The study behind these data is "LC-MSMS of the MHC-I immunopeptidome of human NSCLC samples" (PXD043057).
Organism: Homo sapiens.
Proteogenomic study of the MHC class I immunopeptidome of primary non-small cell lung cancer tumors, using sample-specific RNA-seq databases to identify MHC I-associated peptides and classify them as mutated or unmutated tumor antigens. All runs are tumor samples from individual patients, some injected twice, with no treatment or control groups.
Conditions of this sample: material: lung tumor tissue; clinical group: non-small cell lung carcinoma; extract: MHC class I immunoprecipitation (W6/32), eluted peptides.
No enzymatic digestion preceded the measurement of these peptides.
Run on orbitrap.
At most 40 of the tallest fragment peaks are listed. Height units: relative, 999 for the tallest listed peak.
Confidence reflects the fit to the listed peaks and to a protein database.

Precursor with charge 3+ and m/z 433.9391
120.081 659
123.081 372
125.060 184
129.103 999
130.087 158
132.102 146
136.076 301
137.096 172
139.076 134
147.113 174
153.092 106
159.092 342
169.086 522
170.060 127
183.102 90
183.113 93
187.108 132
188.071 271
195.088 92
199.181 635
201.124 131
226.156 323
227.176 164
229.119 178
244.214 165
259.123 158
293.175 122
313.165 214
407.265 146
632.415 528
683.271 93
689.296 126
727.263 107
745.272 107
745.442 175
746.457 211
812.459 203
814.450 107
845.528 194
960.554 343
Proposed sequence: ILLDVNPKFLK (almost certain, 99%)
Modifications: none | Calculated mass: 1298.7962 Da | Mass error: -0.6 ppm | Explained intensity: 44% | Cleavages seen: 7 of 10 | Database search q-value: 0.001 | Measured neutral mass: 1298.795 Da
Fragment annotation: 147.11 y1, 407.27 y3, 632.42 y5, 746.46 y6, 845.53 y7, 960.55 y8, 227.18 b2, 129.10 y1-H2O, 130.09 y1-NH3, 199.18 a2, 120.08 immonium F